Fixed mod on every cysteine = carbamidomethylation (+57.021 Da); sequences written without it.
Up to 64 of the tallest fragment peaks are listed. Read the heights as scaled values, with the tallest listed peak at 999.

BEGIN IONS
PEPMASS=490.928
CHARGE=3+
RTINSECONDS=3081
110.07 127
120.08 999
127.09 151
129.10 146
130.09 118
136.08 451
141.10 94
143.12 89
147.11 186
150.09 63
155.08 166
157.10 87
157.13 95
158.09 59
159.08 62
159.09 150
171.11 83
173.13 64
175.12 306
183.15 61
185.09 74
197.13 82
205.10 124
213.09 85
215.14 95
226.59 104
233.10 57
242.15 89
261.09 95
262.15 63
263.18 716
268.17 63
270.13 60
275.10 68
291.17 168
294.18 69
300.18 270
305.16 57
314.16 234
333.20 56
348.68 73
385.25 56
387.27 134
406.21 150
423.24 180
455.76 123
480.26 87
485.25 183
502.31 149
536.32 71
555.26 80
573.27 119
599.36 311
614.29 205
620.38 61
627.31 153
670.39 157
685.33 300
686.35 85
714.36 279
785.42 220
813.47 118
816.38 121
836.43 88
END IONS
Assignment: EMIQAIDAPDIVR
Conf.: 0.99
Other contenders: none in contention
Molecular formula: C63H107N17O21S
Explained intensity: 25%
Precursor neutral mass: 1469.762 Da
Order not fixed by the main ion series: E1-M2, I3-A5, I11-V12
Peak identities:
- 175.12: y1
- 387.27: y3
- 502.31: y4
- 599.36: y5
- 300.18: y5++
- 670.39: y6
- 785.42: y7
- 261.09: b2
- 573.27: b5
- 686.35: b6
- 158.09: y1-NH3
- 291.17: y5-H2O++
- 555.26: b5-H2O
- 233.10: a2
- 485.25: precursor-NH3+++

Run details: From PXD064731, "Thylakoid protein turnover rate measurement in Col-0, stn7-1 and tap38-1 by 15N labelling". Source species: Arabidopsis thaliana. Thylakoid proteins reduced (TCEP), alkylated (iodoacetamide), trypsin in-solution digest, C18 desalting; nano-LC (Ultimate 3000, PepMap C18) on Orbitrap Exploris 240 with a long acetonitrile gradient; 15N metabolic labelling for turnover. Recorded for this sample: strain: Col-0; genotype: wild type; treatment: 15N metabolic labelling. The sample was digested using trypsin. The spectra come from Orbitrap Exploris 240, and fragmentation was by HCD.